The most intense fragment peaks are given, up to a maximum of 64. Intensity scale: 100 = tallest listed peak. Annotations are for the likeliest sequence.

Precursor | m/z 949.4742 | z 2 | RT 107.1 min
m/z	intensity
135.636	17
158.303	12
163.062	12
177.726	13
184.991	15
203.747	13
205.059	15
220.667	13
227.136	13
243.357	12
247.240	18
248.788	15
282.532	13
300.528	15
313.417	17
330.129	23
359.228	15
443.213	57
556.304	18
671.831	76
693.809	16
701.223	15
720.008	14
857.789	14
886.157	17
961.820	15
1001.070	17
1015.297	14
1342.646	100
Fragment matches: y12 at 1342.646 | y12^2 at 671.831 | b3 at 330.129 | b4 at 443.213
ID: DDVIIPPSVSNDEAK(+100.02)AK (confidence 0.30); alternatively DDVIIPPSVSNDEAKAK(+100.02) (confidence 0.10)
Localization is not certain.
Observed mass: 1896.934 Da

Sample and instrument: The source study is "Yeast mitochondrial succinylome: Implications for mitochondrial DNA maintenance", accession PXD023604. Biological source: Saccharomyces cerevisiae. Proteins were digested with trypsin. Instrument: LTQ Orbitrap Elite; fragmentation: HCD.